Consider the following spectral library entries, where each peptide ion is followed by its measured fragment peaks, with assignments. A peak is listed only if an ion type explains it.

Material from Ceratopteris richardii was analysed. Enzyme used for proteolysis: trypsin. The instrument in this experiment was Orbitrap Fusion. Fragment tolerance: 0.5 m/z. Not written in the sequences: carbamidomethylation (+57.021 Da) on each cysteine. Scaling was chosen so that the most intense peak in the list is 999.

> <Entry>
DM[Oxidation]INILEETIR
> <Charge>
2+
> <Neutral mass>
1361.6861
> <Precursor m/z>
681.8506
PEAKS
263.1	175 [b_2],
389.4	171 [y_3],
490.3	136 [b_4],
518.3	275 [y_4],
575.3	153 [a_5],
586.3	132 [b_5-NH3],
603.3	534 [b_5],
604.3	207 [b_5 M+1],
647.3	483 [y_5],
648.4	221 [y_5 M+1],
672.7	720 [parent-H2O²⁺],
716.5	230 [b_6],
760.4	999 [y_6],
761.4	325 [y_6 M+1],
873.5	255 [y_7],
874.5	138 [y_7 M+1],
987.6	612 [y_8],
988.6	296 [y_8 M+1],
1100.7	415 [y_9],
1101.6	199 [y_9 M+1]
P(correct): 0.99